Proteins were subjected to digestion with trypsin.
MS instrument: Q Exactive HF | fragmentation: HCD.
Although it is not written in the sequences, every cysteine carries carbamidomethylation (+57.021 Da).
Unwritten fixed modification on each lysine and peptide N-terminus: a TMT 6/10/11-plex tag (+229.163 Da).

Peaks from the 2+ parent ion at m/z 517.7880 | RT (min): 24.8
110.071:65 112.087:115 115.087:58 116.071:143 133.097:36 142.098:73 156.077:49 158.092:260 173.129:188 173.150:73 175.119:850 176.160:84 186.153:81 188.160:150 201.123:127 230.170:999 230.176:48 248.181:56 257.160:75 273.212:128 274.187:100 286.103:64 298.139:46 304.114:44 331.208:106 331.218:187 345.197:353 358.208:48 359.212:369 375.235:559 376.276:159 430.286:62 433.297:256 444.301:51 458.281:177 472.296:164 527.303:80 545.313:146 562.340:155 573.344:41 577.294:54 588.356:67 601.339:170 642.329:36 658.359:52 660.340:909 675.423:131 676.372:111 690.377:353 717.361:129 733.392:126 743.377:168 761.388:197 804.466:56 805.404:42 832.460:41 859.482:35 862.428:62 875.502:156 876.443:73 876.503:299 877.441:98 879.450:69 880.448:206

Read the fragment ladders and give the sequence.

Precursor m/z 517.7880, charge 2+, neutral mass 1033.561 Da.

From a start of water plus a proton (19.018), the y ions read from the C-terminal end:
y1 175.119: +156.101 = R
y2 274.187: +99.068 = V
y3 375.235: +101.048 = T
y5 577.294: +202.059 = a mass that would fit A + M, or D + S
y6 690.377: +113.083 = L/I
From the last y ion to the whole peptide (MH+): 344.19 = D with the terminal +229.16

b-ion series, N-terminus onward, starting at 1.007 (a proton):
b1 345.197: +344.190 = D with the terminal +229.16
b2 458.281: +113.084 = L/I
b3 545.313: +87.032 = S
b4 660.340: +115.027 = D
b5 761.388: +101.048 = T
From the last b ion to the whole peptide (MH+, less water): 255.17 = a mass that would fit R + V

The match is the peptide DLSDTVR. Its calculated mass is 1033.561 Da. The ladders do not distinguish L from I.

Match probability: 99%
Ion assignments:
112.087 immonium R-NH3
158.092 y1-NH3
173.129 internal LS-CO
175.119 y1
201.123 internal LS
230.170 intact tag
257.160 y2-NH3
274.187 y2
286.103 internal SDT-H2O
304.114 internal SDT
345.197 b1
358.208 y3-NH3
375.235 y3
430.286 a2
458.281 b2
527.303 b3-H2O
545.313 b3
577.294 y5
642.329 b4-H2O
660.340 b4
690.377 y6
733.392 a5
743.377 b5-H2O
761.388 b5